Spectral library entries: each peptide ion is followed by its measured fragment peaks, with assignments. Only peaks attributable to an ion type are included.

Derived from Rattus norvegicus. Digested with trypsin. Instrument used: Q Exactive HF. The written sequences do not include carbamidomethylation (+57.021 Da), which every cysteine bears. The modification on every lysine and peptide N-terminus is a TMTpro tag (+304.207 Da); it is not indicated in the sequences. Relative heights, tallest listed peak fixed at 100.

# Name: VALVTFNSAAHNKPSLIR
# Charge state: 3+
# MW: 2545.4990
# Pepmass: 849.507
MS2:
110.0712|49 [immonium H]
120.0807|35 [immonium F]
175.1189|60 [y(1)]
305.2144|61 [tag ion]
376.2879|23 [a(1)]
404.2828|66 [b(1)]
475.3199|41 [b(2)]
585.3720|80 [y(5)]
588.4041|59 [b(3)]
687.4727|66 [b(4)]
788.5221|44 [b(5)]
1017.6742|27 [y(6)]
1131.7172|72 [y(7)]
1268.7772|100 [y(8)]
1278.7374|29 [b(10)]
1339.8145|71 [y(9)]
1410.8510|39 [y(10)]
1497.8845|44 [y(11)]
1611.9264|48 [y(12)]
1758.9941|39 [y(13)]
1860.0428|81 [y(14)]
1959.1101|53 [y(15)]
1962.1416|35 [b(13)]
2125.2083|19 [y(17)-18]
2241.2954|20 [b(16)-18]
Confidence: confident, 99%

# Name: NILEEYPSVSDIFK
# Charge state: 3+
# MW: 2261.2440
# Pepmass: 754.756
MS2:
120.0808|17 [immonium F]
136.0757|47 [immonium Y]
157.0972|5 [int(PS-28)]
167.0815|12 [int(PS-18)]
185.0921|9 [int(PS)]
259.0927|6 [int(EE)]
266.1506|8 [int(PSV-18)]
284.1590|4 [int(PSV)]
305.2147|6 [tag ion]
371.1927|4 [int(PSVS)]
419.2574|10 [b(1)]
451.3202|51 [y(1)]
486.2197|14 [int(PSVSD)]
504.3470|4 [a(2)]
532.3419|28 [b(2)]
598.3887|65 [y(2)]
645.4249|31 [b(3)]
711.4733|16 [y(3)]
774.4683|35 [b(4)]
826.4995|12 [y(4)]
875.5157|7 [a(5)]
903.5110|100 [b(5)]
913.5319|27 [y(5)]
1012.6018|4 [y(6)]
1038.5800|15 [a(6)]
1066.5751|55 [b(6)]
1099.6313|5 [y(7)]
1178.6794|3 [y(8)-18]
1196.6863|13 [y(8)]
1232.6499|5 [b(8)-18]
Confidence: confident, 99%

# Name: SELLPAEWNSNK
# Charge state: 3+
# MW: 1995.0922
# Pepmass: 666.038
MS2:
141.1023|7 [int(PA-28)]
159.0917|28 [immonium W]
169.0972|10 [int(PA)]
298.1400|14 [int(PAE)]
305.2147|18 [tag ion]
451.3203|100 [y(1)]
521.2894|14 [b(2)]
548.3372|3 [y(2)-17]
565.3635|16 [y(2)]
606.3786|6 [a(3)]
634.3737|48 [b(3)]
652.3965|18 [y(3)]
719.4630|6 [a(4)]
747.4583|69 [b(4)]
766.4390|14 [y(4)]
915.5472|7 [b(6)]
935.4903|4 [y(5)-17]
952.5181|4 [y(5)]
1044.5900|15 [b(7)]
Confidence: confident, 99%